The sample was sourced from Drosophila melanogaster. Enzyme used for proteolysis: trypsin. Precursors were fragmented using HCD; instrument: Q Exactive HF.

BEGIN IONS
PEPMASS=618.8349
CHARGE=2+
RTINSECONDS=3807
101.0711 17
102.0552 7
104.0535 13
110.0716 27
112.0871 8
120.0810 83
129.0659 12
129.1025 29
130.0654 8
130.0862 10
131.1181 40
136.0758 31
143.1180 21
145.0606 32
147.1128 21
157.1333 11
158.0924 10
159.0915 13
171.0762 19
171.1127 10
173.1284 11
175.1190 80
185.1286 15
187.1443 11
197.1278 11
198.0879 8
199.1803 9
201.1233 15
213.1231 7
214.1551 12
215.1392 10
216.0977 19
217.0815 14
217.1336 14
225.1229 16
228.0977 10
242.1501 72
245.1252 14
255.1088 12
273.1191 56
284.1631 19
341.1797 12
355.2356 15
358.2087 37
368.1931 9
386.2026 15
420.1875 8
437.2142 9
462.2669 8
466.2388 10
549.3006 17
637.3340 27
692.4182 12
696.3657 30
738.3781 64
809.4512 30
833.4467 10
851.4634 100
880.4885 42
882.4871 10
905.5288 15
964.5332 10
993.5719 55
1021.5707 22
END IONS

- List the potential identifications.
  QLGSLTSIFDR (very strong)

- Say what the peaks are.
  175.1190 (y1 +R) | 437.2142 (y3 +FD) | 637.3340 (y5 +SI) | 738.3781 (y6 +T) | 851.4634 (y7 +L) | 242.1501 (b2 +QL) | 386.2026 (b4 +GS) | 158.0924 (y1-NH3) | 273.1191 (y2-NH3) | 420.1875 (y3-NH3) | 833.4467 (y7-H2O) | 225.1229 (b2-NH3) | 368.1931 (b4-H2O) | 101.0711 (a1) | 214.1551 (a2) | 358.2087 (a4) | 143.1180 (internal-LG-CO) | 145.0606 (internal-GS) | 171.1127 (internal-LG) | 173.1284 (internal-SL-CO) | 187.1443 (internal-LT-CO) | 197.1278 (internal-LT-H2O) | 201.1233 (internal-SL) | 215.1392 (internal-LT) | 112.0871 (immonium R-NH3) | 120.0810 (immonium F)

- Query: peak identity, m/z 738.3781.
  The peak at m/z 738.3781 comes from y6, that is, the last 6 residues (TSIFDR), charge 1+.